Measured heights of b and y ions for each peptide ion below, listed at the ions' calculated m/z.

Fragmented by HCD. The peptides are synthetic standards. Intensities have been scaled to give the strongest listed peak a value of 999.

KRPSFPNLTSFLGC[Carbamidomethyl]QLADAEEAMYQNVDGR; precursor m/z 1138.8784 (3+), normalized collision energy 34
mass=175.119, y=180, ion=y1
mass=232.140, y=999, ion=y2
mass=285.203, y=200, ion=b2
mass=347.167, y=250, ion=y3
mass=446.236, y=110, ion=y4
mass=560.279, y=320, ion=y5
mass=564.812, y=80, ion=b10(2+)
mass=616.357, y=220, ion=b5
mass=638.346, y=80, ion=b11(2+)
mass=688.337, y=290, ion=y6
mass=694.888, y=120, ion=b12(2+)
mass=803.414, y=100, ion=b14(2+)
mass=827.452, y=140, ion=b7
mass=851.401, y=539, ion=y7
mass=867.443, y=190, ion=b15(2+)
mass=923.985, y=100, ion=b16(2+)
mass=940.536, y=120, ion=b8
mass=959.504, y=80, ion=b17(2+)
mass=982.441, y=420, ion=y8
mass=1017.017, y=90, ion=b18(2+)
mass=1041.584, y=80, ion=b9
mass=1053.478, y=519, ion=y9
mass=1117.057, y=70, ion=b20(2+)
mass=1128.616, y=80, ion=b10
mass=1182.521, y=420, ion=y10
mass=1275.684, y=110, ion=b11
mass=1294.591, y=60, ion=y23(2+)
mass=1311.563, y=310, ion=y11
mass=1382.600, y=390, ion=y12
mass=1388.769, y=170, ion=b12
mass=1445.790, y=120, ion=b13
mass=1497.627, y=330, ion=y13
mass=1568.665, y=340, ion=y14
mass=1681.749, y=80, ion=y15

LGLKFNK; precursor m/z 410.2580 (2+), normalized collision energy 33
mass=147.113, y=490, ion=y1
mass=171.113, y=440, ion=b2
mass=261.156, y=370, ion=y2
mass=268.663, y=60, ion=y4(2+)
mass=284.197, y=30, ion=b3
mass=325.205, y=90, ion=y5(2+)
mass=353.716, y=509, ion=y6(2+)
mass=408.224, y=769, ion=y3
mass=536.319, y=509, ion=y4
mass=559.360, y=100, ion=b5
mass=649.403, y=330, ion=y5
mass=673.403, y=50, ion=b6
mass=706.425, y=999, ion=y6

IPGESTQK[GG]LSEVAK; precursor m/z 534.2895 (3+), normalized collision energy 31
mass=147.113, y=130, ion=y1
mass=211.144, y=50, ion=b2
mass=218.150, y=180, ion=y2
mass=317.218, y=100, ion=y3
mass=397.208, y=20, ion=b4
mass=444.761, y=90, ion=y7(2+)
mass=446.261, y=70, ion=y4
mass=478.246, y=60, ion=b8(2+)
mass=533.293, y=490, ion=y5
mass=534.788, y=40, ion=b9(2+)
mass=559.314, y=30, ion=y9(2+)
mass=602.830, y=20, ion=y10(2+)
mass=646.377, y=430, ion=y6
mass=667.352, y=80, ion=y11(2+)
mass=695.862, y=170, ion=y12(2+)
mass=713.346, y=60, ion=b7
mass=744.389, y=999, ion=y13(2+)
mass=888.515, y=180, ion=y7
mass=955.484, y=50, ion=b8
mass=1016.573, y=30, ion=y8
mass=1117.621, y=30, ion=y9
mass=1204.653, y=30, ion=y10

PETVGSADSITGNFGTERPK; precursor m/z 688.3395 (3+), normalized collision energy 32
mass=147.113, y=40, ion=y1
mass=227.103, y=909, ion=b2
mass=244.166, y=180, ion=y2
mass=328.150, y=609, ion=b3
mass=400.267, y=200, ion=y3
mass=417.727, y=160, ion=y7(2+)
mass=427.219, y=120, ion=b4
mass=503.259, y=130, ion=y9(2+)
mass=529.309, y=140, ion=y4
mass=553.783, y=200, ion=y10(2+)
mass=571.272, y=50, ion=b6
mass=630.357, y=180, ion=y5
mass=642.309, y=30, ion=b7
mass=653.841, y=80, ion=y12(2+)
mass=687.378, y=999, ion=y6
mass=711.355, y=100, ion=y13(2+)
mass=746.873, y=100, ion=y14(2+)
mass=757.336, y=280, ion=b8
mass=790.389, y=120, ion=y15(2+)
mass=818.900, y=699, ion=y16(2+)
mass=834.447, y=490, ion=y7
mass=844.368, y=230, ion=b9
mass=868.434, y=220, ion=y17(2+)
mass=910.427, y=120, ion=b18(2+)
mass=918.958, y=519, ion=y18(2+)
mass=948.490, y=280, ion=y8
mass=957.452, y=60, ion=b10
mass=983.479, y=200, ion=y19(2+)
mass=1005.511, y=779, ion=y9
mass=1106.559, y=979, ion=y10
mass=1219.643, y=110, ion=y11
mass=1306.675, y=120, ion=y12
mass=1421.702, y=110, ion=y13